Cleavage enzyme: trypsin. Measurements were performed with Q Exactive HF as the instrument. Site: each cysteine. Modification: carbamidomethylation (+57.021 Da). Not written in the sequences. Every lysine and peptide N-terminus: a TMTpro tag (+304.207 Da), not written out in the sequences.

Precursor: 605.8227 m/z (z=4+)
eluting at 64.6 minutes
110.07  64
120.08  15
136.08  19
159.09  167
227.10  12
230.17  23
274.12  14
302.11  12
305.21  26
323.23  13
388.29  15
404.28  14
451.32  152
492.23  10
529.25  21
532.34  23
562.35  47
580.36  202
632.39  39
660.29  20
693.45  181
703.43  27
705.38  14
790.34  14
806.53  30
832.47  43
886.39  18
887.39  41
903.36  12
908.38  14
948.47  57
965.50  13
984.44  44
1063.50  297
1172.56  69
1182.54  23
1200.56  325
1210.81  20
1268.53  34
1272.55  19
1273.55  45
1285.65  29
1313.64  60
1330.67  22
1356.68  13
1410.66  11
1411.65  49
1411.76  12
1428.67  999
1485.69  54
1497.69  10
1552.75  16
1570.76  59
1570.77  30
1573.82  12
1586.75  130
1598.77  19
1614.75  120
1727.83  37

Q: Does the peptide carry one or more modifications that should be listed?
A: No modifications to list.

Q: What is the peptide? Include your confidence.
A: ERDQDDHIDWLLEK
How sure: 99%

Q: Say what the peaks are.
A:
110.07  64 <Imm-H>
120.08  15 <n/a>
136.08  19 <n/a>
159.09  167 <Imm-W>
227.10  12 <n/a>
230.17  23 <n/a>
274.12  14 <internal-DW-CO>
302.11  12 <internal-DW>
305.21  26 <whole tag>
323.23  13 <n/a>
388.29  15 <n/a>
404.28  14 <n/a>
451.32  152 <y1>
492.23  10 <n/a>
529.25  21 <n/a>
532.34  23 <n/a>
562.35  47 <y2-H2O>
580.36  202 <y2>
632.39  39 <n/a>
660.29  20 <n/a>
693.45  181 <y3>
703.43  27 <n/a>
705.38  14 <b3>
790.34  14 <n/a>
806.53  30 <y4>
832.47  43 <n/a>
886.39  18 <n/a>
887.39  41 <n/a>
903.36  12 <n/a>
908.38  14 <n/a>
948.47  57 <b5>
965.50  13 <n/a>
984.44  44 <n/a>
1063.50  297 <b6>
1172.56  69 <a7>
1182.54  23 <b7-H2O>
1200.56  325 <b7>
1210.81  20 <n/a>
1268.53  34 <n/a>
1272.55  19 <n/a>
1273.55  45 <n/a>
1285.65  29 <a8>
1313.64  60 <b8>
1330.67  22 <n/a>
1356.68  13 <n/a>
1410.66  11 <b9-H2O>
1411.65  49 <b9-NH3>
1411.76  12 <n/a>
1428.67  999 <b9>
1485.69  54 <n/a>
1497.69  10 <n/a>
1552.75  16 <n/a>
1570.76  59 <n/a>
1570.77  30 <n/a>
1573.82  12 <n/a>
1586.75  130 <a10>
1598.77  19 <n/a>
1614.75  120 <b10>
1727.83  37 <b11>

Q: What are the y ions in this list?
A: y1, y2, y3 and y4.

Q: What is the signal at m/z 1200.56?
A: Ion b7 is the peak at m/z 1200.56: the first 7 residues (ERDQDDH), charge 1+.

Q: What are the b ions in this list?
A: b3, b5, b6, b7, b8, b9, b10 and b11.